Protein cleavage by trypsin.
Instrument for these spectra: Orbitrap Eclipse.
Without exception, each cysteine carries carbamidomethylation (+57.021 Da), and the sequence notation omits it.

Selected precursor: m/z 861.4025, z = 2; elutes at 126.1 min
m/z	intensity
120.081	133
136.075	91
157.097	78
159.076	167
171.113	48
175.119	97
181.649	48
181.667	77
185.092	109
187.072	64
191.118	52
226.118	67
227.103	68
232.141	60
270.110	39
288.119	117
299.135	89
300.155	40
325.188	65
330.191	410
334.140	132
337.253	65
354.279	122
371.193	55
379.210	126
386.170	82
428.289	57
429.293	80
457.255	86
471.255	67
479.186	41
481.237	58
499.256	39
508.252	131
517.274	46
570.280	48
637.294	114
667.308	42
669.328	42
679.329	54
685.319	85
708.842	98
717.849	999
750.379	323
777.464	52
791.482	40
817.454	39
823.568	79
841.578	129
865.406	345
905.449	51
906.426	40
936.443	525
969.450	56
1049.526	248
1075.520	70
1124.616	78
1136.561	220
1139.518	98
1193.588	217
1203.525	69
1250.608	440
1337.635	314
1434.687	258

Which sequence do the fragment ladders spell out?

The neutral mass calculated from the precursor m/z 861.4025 and charge 2+ is 1720.790 Da.

For the y series, read from the C-terminus and start from water plus a proton (19.018):
y1 175.119: +156.101 = R
y2 232.141: +57.022 = G
y3 379.210: +147.069 = F
y4 508.252: +129.042 = E
y5 637.294: +129.042 = E
y6 750.379: +113.085 = L/I
y7 865.406: +115.027 = D
y8 936.443: +71.037 = A
y9 1049.526: +113.083 = L/I
y10 1136.561: +87.035 = S
y11 1193.588: +57.027 = G
y12 1250.608: +57.020 = G
y13 1337.635: +87.027 = S
y14 1434.687: +97.052 = P
MH+ exceeds the last y ion by 287.11, corresponding to perhaps T + W (order unknown)

Reading from the N-terminal end, the b series starts at a proton (1.007):
b2 159.076: +158.069 = perhaps A + S, or G + T (order unknown)
b3 288.119: +129.043 = E

From these steps alone: (158.069 Da)EPSGGSLADLEEFGR. Mass does not tell L from I, so L stands for either.

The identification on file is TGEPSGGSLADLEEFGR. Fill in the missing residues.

158.069 = TG (calculated 158.069)
Its calculated mass is 1720.790 Da, and the precursor gives 1720.790.

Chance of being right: 99%
Peak identities:
mz,ion
120.081,immonium F
157.097,internal PS-CO
159.076,b2
175.119,y1
185.092,internal PS
187.072,internal GE
227.103,internal EP
232.141,y2
270.110,b3-H2O
288.119,b3
299.135,internal PSGG
300.155,internal LAD
334.140,internal EFG
379.210,y3
386.170,internal PSGGS
508.252,y4
637.294,y5
669.328,y13++
708.842,y14-H2O++
717.849,y14++
750.379,y6
865.406,y7
936.443,y8
1049.526,y9
1136.561,y10
1193.588,y11
1250.608,y12
1337.635,y13
1434.687,y14